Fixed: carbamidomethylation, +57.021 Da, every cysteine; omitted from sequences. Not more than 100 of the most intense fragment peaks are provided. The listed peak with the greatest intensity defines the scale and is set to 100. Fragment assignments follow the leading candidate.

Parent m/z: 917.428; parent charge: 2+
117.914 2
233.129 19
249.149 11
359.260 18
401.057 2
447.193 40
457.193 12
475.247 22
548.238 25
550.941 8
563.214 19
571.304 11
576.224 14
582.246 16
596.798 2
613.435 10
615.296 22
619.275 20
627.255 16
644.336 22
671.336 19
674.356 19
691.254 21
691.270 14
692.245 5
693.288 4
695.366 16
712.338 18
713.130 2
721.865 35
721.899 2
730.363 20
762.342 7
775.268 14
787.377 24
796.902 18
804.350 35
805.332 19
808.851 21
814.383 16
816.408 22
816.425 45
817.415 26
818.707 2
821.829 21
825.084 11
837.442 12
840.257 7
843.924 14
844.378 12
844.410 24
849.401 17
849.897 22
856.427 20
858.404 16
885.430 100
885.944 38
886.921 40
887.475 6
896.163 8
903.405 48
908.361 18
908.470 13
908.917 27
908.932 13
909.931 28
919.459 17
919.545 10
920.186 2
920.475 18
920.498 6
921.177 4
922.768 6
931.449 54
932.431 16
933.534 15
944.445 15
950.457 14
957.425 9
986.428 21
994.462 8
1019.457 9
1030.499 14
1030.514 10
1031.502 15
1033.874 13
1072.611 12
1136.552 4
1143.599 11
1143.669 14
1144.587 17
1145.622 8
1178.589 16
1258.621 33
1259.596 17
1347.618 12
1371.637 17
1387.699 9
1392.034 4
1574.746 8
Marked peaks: {"233.129": "a2", "447.193": "b4", "548.238": "a5", "576.224": "b5", "644.336": "y5", "691.254": "b6", "787.377": "y14²⁺", "804.350": "b7", "816.425": "y7", "843.924": "y15²⁺", "844.378": "b15²⁺", "885.430": "parent-CH4SO²⁺", "903.405": "b8", "908.917": "parent-NH3²⁺", "931.449": "y8", "1030.514": "y9", "1143.599": "y10", "1258.621": "y11"}
Proposed peptide: M(ox)LDAEDIVN(deam)TARPDEK
Confidence: 85%
Modified residues: oxidation on M1 and deamidation on N9
Matched intensity: 32%
Backbone bonds with an ion: 10 of 15
Protein: Alpha-actinin-4 (ACTN4, O43707)
Neutral mass: 1832.841 Da

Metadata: Taxonomy: Homo sapiens. Recorded for this sample: material: esophagogastric junction tissue. For digestion, trypsin was used. The instrument was autoflex.